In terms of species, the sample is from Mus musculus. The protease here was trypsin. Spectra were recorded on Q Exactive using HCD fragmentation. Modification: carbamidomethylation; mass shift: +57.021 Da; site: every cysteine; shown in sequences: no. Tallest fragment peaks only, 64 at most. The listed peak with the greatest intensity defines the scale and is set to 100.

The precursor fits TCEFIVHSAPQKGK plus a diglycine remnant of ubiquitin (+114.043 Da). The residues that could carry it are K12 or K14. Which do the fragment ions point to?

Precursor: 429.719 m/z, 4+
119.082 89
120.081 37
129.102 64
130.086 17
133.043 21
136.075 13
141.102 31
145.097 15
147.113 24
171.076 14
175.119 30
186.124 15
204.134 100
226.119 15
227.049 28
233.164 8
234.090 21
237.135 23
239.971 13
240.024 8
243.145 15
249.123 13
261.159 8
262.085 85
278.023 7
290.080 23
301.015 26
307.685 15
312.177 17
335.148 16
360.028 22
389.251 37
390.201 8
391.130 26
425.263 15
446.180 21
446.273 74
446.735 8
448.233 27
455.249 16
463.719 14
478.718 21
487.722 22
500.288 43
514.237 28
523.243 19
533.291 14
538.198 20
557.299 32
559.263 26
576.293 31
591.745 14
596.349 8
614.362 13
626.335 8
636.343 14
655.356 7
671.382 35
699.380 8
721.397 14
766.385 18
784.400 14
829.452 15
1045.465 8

y1 at 147.113 and y2 at 204.134 can be explained by K12 but not by K14. The modification lies on K12, hence TCEFIVHSAPQK(gg)GK.

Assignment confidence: 0.99
Identified fragments:
* 147.11 = y1
* 204.13 = y2
* 446.27 = y3
* 671.38 = y5
* 829.45 = y7
* 533.29 = y9^2
* 262.09 = b2
* 391.13 = b3
* 538.20 = b4
* 487.72 = b8^2
* 1045.47 = b9
* 523.24 = b9^2
* 129.10 = y1-18
* 130.09 = y1-17
* 186.12 = y2-18
* 557.30 = y4-17
* 478.72 = b8-18^2
* 514.24 = b9-18^2
* 234.09 = a2
* 390.20 = EFI internal
* 120.08 = immonium F
* 133.04 = immonium C(cam)